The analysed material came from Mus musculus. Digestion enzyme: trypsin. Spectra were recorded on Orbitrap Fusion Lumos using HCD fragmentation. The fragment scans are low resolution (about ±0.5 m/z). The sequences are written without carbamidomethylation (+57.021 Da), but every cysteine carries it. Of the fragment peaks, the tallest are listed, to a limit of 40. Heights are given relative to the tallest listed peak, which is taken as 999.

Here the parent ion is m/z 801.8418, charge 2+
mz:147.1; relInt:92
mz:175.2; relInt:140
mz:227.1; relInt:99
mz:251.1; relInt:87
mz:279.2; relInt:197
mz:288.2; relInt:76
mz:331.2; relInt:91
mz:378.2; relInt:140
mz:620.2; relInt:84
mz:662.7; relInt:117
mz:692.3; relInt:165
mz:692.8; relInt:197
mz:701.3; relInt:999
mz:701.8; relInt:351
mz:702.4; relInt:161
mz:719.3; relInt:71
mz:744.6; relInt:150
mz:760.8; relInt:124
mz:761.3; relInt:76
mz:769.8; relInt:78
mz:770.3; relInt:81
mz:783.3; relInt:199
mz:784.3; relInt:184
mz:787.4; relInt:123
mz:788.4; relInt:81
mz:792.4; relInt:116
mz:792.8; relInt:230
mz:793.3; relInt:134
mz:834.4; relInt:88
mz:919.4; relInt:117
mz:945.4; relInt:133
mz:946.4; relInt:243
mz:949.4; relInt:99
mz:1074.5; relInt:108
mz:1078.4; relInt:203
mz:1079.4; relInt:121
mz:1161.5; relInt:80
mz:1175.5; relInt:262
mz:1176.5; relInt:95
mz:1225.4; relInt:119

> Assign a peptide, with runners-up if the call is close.
* DYVM[+15.9949]EDDVNM[+15.9949]AIR, very strong, 99%

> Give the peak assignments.
175.2 → y1
288.2 → y2
620.2 → y5
719.3 → y6
834.4 → y7
949.4 → y8
1078.4 → y9
1225.4 → y10
662.7 → y11(2+)
744.6 → y12(2+)
279.2 → b2
378.2 → b3
251.1 → a2
792.8 → p-18(2+)